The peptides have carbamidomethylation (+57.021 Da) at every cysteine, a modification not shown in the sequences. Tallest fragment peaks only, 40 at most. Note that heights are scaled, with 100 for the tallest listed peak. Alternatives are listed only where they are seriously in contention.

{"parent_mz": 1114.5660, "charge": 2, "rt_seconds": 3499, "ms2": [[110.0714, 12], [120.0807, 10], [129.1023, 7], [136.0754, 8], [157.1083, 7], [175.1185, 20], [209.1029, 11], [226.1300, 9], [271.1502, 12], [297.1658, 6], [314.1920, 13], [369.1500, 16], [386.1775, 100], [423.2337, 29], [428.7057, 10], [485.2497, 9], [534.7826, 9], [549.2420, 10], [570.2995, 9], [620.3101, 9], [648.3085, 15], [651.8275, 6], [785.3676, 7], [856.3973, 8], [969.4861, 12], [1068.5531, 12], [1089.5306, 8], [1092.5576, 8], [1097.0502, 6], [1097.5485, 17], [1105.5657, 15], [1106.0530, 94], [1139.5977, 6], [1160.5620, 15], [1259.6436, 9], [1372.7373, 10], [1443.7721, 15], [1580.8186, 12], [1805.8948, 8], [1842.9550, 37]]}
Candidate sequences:
* RNDYVHALVAYFNIEFTR, high, 99%
Calculated monoisotopic mass: 2227.1174 Da
Error: +0.0 ppm
Intensity explained: 86%
Source protein: Protein arginine N-methyltransferase 1 (PRMT1, Q99873)
Protein positions: 277-294
Order not fixed by the main ion series: R1-N2, F12-E15, F16-T17
Peak assignments: 386.1775 b3+, 1106.0530 p-NH3++, 1842.9550 y15+, 423.2337 y3+, 175.1185 y1+, 369.1500 b3-NH3+, 1443.7721 y12+, 648.3085 b5+, 1105.5657 p-H2O++, 1160.5620 y9+, 271.1502 b2+, 1068.5531 b9+, 1580.8186 y13+, 969.4861 b8+, 110.0714 immonium H, 209.1029 int. HA, 1372.7373 y11+, 549.2420 b4+, 120.0807 immonium F, 570.2995 b10++, 620.3101 a5+, 534.7826 b9++, 1259.6436 y10+, 136.0754 immonium Y, 856.3973 b7+, 1089.5306 y8+, 1805.8948 b15+, 157.1083 y1-H2O+, 785.3676 b6+, 651.8275 b11++, 1139.5977 b10+

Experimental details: Sample from Homo sapiens. Proteolysis was carried out with trypsin. Fragmented using HCD.